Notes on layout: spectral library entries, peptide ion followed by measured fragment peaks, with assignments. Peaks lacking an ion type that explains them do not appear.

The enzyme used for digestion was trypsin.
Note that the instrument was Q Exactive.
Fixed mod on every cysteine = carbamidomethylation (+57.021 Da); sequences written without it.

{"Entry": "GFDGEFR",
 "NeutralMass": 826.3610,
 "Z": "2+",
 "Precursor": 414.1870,
 "peak_list": [[120.08, 1.00, "imm(F)"], [158.09, 0.06, "y1-NH3"], [173.06, 0.01, "internal DG"], [175.12, 0.13, "y1"], [177.10, 0.56, "a2"], [187.07, 0.01, "internal GE"], [205.10, 0.05, "b2"], [263.10, 0.02, "internal FD"], [302.10, 0.04, "internal DGE"], [305.16, 0.07, "y2-NH3"], [322.19, 0.20, "y2"], [508.25, 0.27, "y4"], [605.27, 0.02, "y5-H2O"], [606.25, 0.03, "y5-NH3"], [623.27, 0.28, "y5"]]}
Confidence: 98%

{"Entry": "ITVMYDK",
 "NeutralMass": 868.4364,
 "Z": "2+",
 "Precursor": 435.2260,
 "peak_list": [[72.08, 0.20, "imm(V)"], [74.06, 0.06, "imm(T)"], [84.08, 0.15, "imm(K-NH3)"], [86.10, 1.00, "imm(L/I)"], [88.04, 0.15, "imm(D)"], [104.05, 0.06, "imm(M)"], [129.10, 0.17, "y1-H2O"], [130.09, 0.06, "y1-NH3"], [136.08, 0.11, "imm(Y)"], [147.11, 0.11, "y1"], [187.14, 0.10, "a2"], [197.13, 0.03, "b2-H2O"], [215.14, 0.04, "b2"], [262.14, 0.09, "y2"], [410.14, 0.03, "internal MYD"], [425.20, 0.11, "y3"], [556.24, 0.09, "y4"], [655.31, 0.05, "y5"], [756.36, 0.04, "y6"]]}
Confidence: 99%

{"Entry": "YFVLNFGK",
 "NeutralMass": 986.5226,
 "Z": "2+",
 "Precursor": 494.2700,
 "peak_list": [[120.08, 0.53, "imm(F)"], [129.10, 0.13, "y1-H2O"], [130.09, 0.06, "y1-NH3"], [136.08, 1.00, "imm(Y)"], [147.11, 0.10, "y1"], [185.16, 0.04, "internal VL-CO"], [204.13, 0.12, "y2"], [213.16, 0.04, "internal VL"], [219.15, 0.04, "internal FV-CO"], [228.14, 0.08, "internal LN"], [234.12, 0.07, "internal NF-CO"], [247.14, 0.05, "internal FV"], [262.12, 0.02, "internal NF"], [283.14, 0.37, "a2"], [311.14, 0.07, "b2"], [319.14, 0.01, "internal NFG"], [327.20, 0.08, "internal VLN"], [351.20, 0.19, "y3"], [375.20, 0.03, "internal LNF"], [448.22, 0.05, "y4-NH3"], [465.25, 0.11, "y4"], [578.33, 0.13, "y5"], [677.40, 0.13, "y6"], [824.47, 0.03, "y7"]]}
Confidence: 99%